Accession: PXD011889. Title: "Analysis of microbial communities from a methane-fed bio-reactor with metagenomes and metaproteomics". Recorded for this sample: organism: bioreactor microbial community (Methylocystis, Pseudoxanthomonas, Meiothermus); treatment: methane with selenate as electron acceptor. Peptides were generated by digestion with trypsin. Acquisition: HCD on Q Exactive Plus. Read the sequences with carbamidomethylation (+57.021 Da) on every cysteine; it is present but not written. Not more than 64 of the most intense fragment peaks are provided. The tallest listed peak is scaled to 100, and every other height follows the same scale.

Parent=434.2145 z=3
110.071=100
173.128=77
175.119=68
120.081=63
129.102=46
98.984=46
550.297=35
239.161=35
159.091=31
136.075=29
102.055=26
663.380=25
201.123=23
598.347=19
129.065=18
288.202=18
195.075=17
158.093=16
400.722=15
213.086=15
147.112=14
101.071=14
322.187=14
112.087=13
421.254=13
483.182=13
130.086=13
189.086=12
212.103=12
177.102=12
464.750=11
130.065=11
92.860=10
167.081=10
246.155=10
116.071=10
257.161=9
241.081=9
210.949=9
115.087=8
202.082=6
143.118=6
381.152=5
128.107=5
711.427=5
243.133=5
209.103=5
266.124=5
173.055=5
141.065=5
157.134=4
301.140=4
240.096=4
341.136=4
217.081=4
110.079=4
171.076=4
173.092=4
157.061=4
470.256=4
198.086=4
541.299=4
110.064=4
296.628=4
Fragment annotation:
- y1, 175.119
- y3, 421.254
- y4, 550.297
- y5, 663.380
- y6^2, 400.722
- y8^2, 464.750
- y1-NH3, 158.093
- y2-NH3, 257.161
- b2-H2O, 240.096
- b2-NH3, 241.081
- b5-H2O, 483.182
- a1, 101.071
- GAH internal, 266.124
- AHI internal, 322.187
- DGAH internal, 381.152
- imm(E), 102.055
- imm(H), 110.071
- imm(R-NH3), 112.087
- imm(F), 120.081
Matches:
1. QEDGAHIEFVR, 0.99
Precursor mass error: +0.7 ppm | Bond coverage: 6 of 10 | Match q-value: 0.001 | Residues whose order the peaks leave open: Q1-D3, G4-A5, F9-V10